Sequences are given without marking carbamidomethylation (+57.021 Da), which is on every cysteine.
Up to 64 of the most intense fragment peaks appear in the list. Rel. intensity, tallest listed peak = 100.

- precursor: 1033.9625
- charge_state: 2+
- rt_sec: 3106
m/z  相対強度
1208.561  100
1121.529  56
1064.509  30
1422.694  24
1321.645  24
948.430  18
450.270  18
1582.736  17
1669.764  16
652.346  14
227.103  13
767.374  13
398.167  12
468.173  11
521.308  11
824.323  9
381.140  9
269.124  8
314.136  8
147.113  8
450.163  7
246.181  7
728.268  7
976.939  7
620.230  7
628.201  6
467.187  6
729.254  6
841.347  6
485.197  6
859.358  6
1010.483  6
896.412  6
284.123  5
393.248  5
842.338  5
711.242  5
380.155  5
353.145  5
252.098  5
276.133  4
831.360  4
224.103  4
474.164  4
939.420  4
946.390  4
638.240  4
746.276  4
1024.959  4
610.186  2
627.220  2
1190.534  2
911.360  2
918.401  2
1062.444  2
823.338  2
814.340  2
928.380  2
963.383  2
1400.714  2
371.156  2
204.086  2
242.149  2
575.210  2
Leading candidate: NGPESCTISGPAEDMAGFVK (almost certain)
Formula: C86H135N23O32S2; Calculated mass: 2065.9085 Da; Precursor error: +0.9 ppm; Bonds covered: 18 of 19; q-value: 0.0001; Source protein: Uncharacterized protein (PSYICH_LOCUS14928, A0A9P0GMS7); Residues: 639-658; Order taken from the database: P11-A12
Interpreted peaks:
mz,ion
1208.56,y12
1121.53,y11
1064.51,y10
1422.69,y14
1321.65,y13
948.43,y18++
450.27,y4
1582.74,y15
1669.76,y16
652.35,y6
227.10,internal PE
767.37,y7
398.17,b4
468.17,b5-NH3
521.31,y5
381.14,b4-NH3
269.12,b3
314.14,internal PES
147.11,y1
246.18,y2
728.27,b7-H2O
976.94,y19++
628.20,b6-NH3
467.19,b5-H2O
729.25,b7-NH3
841.35,b8-H2O
485.20,b5
859.36,b8
896.41,y8
284.12,internal GPE
393.25,y3
842.34,b8-NH3
380.16,b4-H2O
252.10,b3-NH3
276.13,internal AGF
831.36,a8
474.16,internal PESC
939.42,y18-H2O++
946.39,b9
746.28,b7
1024.96,precursor-H2O++
627.22,b6-H2O
918.40,a9
928.38,b9-H2O
371.16,internal GPES
575.21,internal PESCT

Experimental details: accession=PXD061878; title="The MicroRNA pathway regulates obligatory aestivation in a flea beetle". Sample: Psylliodes chrysocephalus. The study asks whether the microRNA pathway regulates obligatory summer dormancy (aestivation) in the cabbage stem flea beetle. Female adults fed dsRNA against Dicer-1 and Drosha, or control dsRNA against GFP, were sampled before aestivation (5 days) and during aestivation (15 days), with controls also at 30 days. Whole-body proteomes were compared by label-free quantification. The sample: material: whole body, adult females (pool of 4). The proteins had been digested by trypsin. The peptide ions were fragmented by HCD; the mass spectrometer was Q Exactive.